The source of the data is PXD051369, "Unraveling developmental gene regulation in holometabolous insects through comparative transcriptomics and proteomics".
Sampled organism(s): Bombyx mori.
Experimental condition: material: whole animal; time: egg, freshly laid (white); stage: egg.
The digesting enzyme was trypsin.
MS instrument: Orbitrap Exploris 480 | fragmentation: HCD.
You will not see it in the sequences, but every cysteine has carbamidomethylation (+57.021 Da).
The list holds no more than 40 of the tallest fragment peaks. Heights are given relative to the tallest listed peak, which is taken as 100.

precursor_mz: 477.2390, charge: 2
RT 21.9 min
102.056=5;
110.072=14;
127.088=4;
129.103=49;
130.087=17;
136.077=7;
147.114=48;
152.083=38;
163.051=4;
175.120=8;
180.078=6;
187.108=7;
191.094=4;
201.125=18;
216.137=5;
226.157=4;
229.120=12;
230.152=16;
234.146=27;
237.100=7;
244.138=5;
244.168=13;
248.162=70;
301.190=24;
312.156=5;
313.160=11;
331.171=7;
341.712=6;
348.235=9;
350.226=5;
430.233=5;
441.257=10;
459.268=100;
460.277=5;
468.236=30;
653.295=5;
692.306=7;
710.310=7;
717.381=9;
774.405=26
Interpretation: (ac)-HGSTVEGPK
Chance of being right: 85%
Lower-ranked matches: n/a
Chemical formula: C40H64N12O15; Precursor error: +2.1 ppm; Bond coverage: 6 of 8; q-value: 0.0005; Protein: 3DE-3beta-reductase (101735876, A0A1B2G267); Position in protein: 237-245; Protein's organism: Bombyx mori; Neutral mass: 952.463 Da; Residues whose order the peaks leave open: S3-V5
Fragment matches: 129.10 -> y1-H2O | 147.11 -> y1 | 152.08 -> a1 | 468.24 -> prec-H2O++ | 774.41 -> y8 | 301.19 -> y3 | 130.09 -> y1-NH3 | 110.07 -> imm(H) | 244.17 -> y2 | 717.38 -> y7 | 237.10 -> b2 | 692.31 -> b7-H2O | 710.31 -> b7 | 180.08 -> b1 | 102.06 -> imm(E) | 430.23 -> y4 | 653.30 -> b6 | 226.16 -> y2-H2O